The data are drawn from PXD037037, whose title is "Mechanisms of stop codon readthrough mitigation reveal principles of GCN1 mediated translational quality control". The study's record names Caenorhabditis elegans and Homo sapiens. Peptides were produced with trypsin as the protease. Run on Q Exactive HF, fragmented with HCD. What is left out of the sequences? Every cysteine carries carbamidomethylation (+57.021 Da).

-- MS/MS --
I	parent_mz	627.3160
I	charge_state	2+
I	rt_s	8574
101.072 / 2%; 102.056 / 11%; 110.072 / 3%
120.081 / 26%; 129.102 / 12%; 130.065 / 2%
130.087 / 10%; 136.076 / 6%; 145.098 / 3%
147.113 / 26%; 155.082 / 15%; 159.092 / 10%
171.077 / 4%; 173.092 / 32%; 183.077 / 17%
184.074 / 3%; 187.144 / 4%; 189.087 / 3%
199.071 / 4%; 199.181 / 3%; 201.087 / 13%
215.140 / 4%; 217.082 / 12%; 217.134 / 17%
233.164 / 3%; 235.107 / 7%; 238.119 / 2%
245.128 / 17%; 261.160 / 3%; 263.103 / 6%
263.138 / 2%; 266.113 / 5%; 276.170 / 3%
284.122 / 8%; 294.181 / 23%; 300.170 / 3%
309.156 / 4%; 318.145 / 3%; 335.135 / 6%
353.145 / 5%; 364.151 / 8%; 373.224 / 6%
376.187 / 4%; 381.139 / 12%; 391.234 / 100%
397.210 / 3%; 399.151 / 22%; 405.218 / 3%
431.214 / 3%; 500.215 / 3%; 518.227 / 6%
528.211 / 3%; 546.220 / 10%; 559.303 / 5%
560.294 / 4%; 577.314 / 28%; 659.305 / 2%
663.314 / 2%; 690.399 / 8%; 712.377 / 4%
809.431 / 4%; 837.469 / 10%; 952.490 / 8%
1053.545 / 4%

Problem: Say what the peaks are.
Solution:
y1	147.113
y2	294.181
y3	391.234
y4	577.314
y5	690.399
y6	837.469
y7	952.490
y8	1053.545
b2	201.087
y1-H2O	129.102
y1-NH3	130.087
y2-H2O	276.170
y3-H2O	373.224
y4-H2O	559.303
b2-H2O	183.077
b3-H2O	284.122
b4-H2O	399.151
b5-H2O	546.220
b6-H2O	659.305
a1	102.056
a2	173.092
int TN[Deamidated]-CO	189.087
int TN[Deamidated]-H2O	199.071
int TN[Deamidated]	217.082
int PF-CO	217.134
int FL-CO	233.164
int N[Deamidated]F-CO	235.107
int PF	245.128
int FL	261.160
int N[Deamidated]F	263.103
int LW	300.170
int TN[Deamidated]F	364.151
int N[Deamidated]FL	376.187
imm F	120.081
imm W	159.092

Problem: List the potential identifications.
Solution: EATN[Deamidated]FLWPFK
Probability correct: 0.99
Not ruled out: nothing close

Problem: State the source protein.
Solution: Large ribosomal subunit protein uL30 (rpl-7, O01802, Caenorhabditis elegans), residues 199 to 208.

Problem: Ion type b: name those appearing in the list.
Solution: b2.